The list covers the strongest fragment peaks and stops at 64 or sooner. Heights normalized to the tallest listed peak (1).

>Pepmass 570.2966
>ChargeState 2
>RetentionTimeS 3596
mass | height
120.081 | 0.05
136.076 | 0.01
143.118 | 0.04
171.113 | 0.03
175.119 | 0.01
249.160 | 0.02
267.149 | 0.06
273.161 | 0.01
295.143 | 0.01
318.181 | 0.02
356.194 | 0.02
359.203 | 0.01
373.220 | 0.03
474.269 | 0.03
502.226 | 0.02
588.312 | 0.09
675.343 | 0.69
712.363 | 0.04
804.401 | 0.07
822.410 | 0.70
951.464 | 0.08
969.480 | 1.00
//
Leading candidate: AVFFSNTPTR (99%)
Observed mass: 1138.579 Da
Specificity: one end was not made by the enzyme
Order taken from the database: A1-V2, P8-T9
Assignments: y1 (175.119), y3 (373.220), y4 (474.269), y5 (588.312), y6 (675.343), y7 (822.410), y8 (969.480), b2 (171.113), b3 (318.181), y3-NH3 (356.194), y7-H2O (804.401), y8-H2O (951.464), a2 (143.118), int. FF-CO (267.149), int. FF (295.143), F immonium (120.081)

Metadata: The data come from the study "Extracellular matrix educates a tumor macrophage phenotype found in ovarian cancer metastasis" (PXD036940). The sample originates from Homo sapiens. Experimental condition: clinical group: ovarian cancer metastasis; extract: ECM enrichment, urea solubilization, trypsin digest. Enzyme: trypsin. Which instrument? Q Exactive.